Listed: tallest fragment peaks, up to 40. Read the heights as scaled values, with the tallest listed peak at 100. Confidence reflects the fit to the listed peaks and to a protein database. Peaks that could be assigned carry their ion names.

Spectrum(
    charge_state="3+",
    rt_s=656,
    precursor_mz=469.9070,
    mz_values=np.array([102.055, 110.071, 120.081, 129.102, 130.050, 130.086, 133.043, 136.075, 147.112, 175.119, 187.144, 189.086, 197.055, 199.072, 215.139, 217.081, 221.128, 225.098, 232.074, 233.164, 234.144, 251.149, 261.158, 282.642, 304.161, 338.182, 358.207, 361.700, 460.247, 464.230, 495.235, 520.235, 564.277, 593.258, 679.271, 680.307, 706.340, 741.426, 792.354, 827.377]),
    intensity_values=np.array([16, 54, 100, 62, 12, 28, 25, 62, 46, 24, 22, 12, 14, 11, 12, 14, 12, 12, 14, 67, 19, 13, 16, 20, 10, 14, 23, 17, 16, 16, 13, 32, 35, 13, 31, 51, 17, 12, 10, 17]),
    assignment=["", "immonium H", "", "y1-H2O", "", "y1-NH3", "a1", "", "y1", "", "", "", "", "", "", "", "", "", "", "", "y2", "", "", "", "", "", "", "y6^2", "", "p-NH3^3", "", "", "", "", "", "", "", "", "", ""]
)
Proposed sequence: C(cam)PTIVDHHTISK
Match probability: 90%
Elemental formula: C60H98N18O19S
Intensity explained: 26%
Residues whose order the peaks leave open: C1-D6, H7-I10

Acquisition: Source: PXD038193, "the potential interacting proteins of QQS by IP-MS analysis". The sample was obtained from Arabidopsis thaliana. The sample: material: anthers; time: flower stage 12-15; genotype: QQS overexpression (35S:QQS-Flag); extract: anti-FLAG immunoprecipitation. Digestion: trypsin. The instrument was LTQ, and the fragmentation method was HCD.